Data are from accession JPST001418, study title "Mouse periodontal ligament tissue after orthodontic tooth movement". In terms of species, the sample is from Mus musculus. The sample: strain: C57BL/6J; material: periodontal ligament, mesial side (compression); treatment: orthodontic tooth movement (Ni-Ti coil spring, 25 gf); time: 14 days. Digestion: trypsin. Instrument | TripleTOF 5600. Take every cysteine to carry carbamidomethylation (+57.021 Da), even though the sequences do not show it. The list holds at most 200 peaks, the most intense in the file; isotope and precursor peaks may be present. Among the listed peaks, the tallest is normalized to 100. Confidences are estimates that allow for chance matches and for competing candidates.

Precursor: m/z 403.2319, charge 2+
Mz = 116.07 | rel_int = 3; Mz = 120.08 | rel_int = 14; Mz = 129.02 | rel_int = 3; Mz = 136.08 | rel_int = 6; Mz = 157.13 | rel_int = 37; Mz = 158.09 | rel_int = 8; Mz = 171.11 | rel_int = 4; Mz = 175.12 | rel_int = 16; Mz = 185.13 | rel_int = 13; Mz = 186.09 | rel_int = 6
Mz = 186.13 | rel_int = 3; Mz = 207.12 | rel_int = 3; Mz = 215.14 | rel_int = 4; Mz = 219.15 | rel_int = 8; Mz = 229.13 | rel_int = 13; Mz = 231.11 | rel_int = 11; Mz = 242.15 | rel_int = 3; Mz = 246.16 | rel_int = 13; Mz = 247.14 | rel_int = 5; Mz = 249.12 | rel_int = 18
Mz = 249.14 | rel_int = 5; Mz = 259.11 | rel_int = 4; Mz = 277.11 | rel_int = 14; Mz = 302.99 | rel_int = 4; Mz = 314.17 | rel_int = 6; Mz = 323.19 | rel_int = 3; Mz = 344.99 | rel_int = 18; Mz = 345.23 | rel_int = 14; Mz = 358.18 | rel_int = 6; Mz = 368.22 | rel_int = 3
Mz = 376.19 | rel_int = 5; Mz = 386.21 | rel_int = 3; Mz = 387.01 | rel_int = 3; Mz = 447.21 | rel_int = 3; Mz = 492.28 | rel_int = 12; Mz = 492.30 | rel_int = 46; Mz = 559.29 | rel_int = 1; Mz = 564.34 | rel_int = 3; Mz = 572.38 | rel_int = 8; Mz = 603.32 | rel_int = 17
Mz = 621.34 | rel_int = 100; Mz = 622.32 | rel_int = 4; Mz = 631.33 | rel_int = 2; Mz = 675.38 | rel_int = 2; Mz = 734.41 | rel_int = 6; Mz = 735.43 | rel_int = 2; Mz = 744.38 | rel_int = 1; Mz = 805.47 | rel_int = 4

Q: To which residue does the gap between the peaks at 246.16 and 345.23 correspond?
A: A difference of 99.07 is observed; it matches valine (V), residue mass 99.07.

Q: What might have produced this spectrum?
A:
  ALEFVAR (confidence 0.99)

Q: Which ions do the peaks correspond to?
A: 175.12 [y1], 246.16 [y2], 345.23 [y3], 492.30 [y4], 621.34 [y5], 734.41 [y6], 185.13 [b2], 314.17 [b3], 158.09 [y1-NH3], 229.13 [y2-NH3], 603.32 [y5-H2O], 157.13 [a2], 358.18 [int. EFV-H2O], 376.19 [int. EFV], 120.08 [immonium F], 186.13 [b2 M+1]

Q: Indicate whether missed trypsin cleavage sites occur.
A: None.